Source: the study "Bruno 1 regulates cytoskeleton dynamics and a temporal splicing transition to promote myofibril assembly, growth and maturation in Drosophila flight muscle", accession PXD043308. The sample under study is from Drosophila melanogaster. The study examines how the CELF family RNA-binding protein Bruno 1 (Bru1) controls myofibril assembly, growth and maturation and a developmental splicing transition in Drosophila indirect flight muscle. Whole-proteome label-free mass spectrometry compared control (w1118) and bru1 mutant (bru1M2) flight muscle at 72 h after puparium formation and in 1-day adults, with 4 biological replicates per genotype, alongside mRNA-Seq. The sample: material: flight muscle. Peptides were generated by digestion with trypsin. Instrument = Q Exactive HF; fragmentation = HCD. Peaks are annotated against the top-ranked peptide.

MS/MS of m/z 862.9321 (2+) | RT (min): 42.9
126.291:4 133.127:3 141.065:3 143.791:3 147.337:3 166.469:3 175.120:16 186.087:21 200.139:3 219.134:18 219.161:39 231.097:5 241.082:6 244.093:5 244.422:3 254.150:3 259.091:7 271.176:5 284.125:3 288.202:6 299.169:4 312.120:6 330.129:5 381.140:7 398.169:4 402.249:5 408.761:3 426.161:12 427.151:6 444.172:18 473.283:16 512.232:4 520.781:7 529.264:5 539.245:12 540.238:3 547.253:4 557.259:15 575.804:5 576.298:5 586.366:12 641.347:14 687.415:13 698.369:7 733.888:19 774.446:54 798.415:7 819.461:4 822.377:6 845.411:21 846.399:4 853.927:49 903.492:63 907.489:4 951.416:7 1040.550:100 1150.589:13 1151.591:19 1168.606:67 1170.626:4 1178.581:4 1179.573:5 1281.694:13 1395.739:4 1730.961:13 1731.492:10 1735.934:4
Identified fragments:
mz,ion
175.12,y1
288.20,y2
402.25,y3
473.28,y4
586.37,y5
687.42,y6
774.45,y7
903.49,y8
1040.55,y9
520.78,y9++
1168.61,y10
1281.69,y11
641.35,y11++
1395.74,y12
698.37,y12++
733.89,y13++
798.42,y14++
259.09,b2
330.13,b3
444.17,b4
557.26,b5
822.38,b7
951.42,b8
271.18,y2-NH3
1150.59,y10-H2O
1151.59,y10-NH3
575.80,y10-H2O++
576.30,y10-NH3++
241.08,b2-H2O
312.12,b3-H2O
426.16,b4-H2O
427.15,b4-NH3
539.25,b5-H2O
540.24,b5-NH3
231.10,a2
529.26,a5
853.93,p-H2O++
186.09,int. AN
299.17,int. ANI
Putative IDs:
#1 EEANIQHESTLANLR: near certain, 99%
PTMs: none; Molecular formula: C71H117N23O27; Monoisotopic mass: 1723.8489 Da; Explained intensity: 78%; Backbone bonds with an ion: 14 of 14; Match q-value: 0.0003; Measured neutral mass: 1723.850 Da; Residues the ladder does not order: none